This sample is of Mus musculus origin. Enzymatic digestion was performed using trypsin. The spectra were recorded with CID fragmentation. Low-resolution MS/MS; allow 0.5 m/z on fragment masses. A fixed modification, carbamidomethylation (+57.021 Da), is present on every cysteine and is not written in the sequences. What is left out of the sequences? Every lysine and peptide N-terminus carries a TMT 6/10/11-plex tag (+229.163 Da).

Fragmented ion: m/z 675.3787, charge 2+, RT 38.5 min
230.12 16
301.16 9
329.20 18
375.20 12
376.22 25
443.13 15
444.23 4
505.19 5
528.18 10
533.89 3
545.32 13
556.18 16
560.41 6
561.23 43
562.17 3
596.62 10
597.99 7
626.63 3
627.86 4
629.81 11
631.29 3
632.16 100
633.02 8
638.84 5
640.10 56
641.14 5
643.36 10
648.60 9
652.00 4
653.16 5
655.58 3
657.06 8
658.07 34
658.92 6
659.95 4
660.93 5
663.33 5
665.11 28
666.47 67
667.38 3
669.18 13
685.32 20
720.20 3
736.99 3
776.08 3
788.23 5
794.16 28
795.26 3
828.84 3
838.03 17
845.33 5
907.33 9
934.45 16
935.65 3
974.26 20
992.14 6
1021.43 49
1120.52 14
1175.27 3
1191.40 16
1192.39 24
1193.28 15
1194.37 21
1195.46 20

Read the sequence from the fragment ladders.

Taking the precursor at m/z 675.3787 with its charge of 2+, we get a neutral mass of 1348.743 Da.

y ladder (C-terminus first), start = water + proton (19.018):
y1 376.22: +357.20 = K(+229.16)
y2 505.19: +128.97 = E
y3 665.11: +159.92 = C(+57.02)
y4 794.16: +129.05 = E
y5 907.33: +113.17 = L/I
y6 1021.43: +114.10 = N
Beyond the last y ion, up to the whole peptide (MH+): 328.32 = V with the terminal +229.16

With a proton (1.007) as the starting point, the b ladder from the N-terminus reads:
b1 329.20: +328.19 = V with the terminal +229.16
b2 443.13: +113.93 = N
b3 556.18: +113.05 = L/I
b4 685.32: +129.14 = E
b5 845.33: +160.01 = C(+57.02)
b6 974.26: +128.93 = E
From the end of the b ladder to the whole peptide (MH+, less water): 357.48 = K(+229.16)

The peptide in the match is VNIECEK, at 1348.743 Da by calculation. These steps cannot tell L from I.

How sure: 99%
Peak labels: 376.22 y1 +K, 505.19 y2 +E, 665.11 y3 +C, 794.16 y4 +E, 907.33 y5 +I, 1021.43 y6 +N, 329.20 b1 +V, 443.13 b2 +N, 556.18 b3 +I, 685.32 b4 +E, 845.33 b5 +C, 974.26 b6 +E, 301.16 a1, 528.18 a3, 666.47 precursor-H2O^2+, 444.23 b2 M+1, 795.26 y4 M+1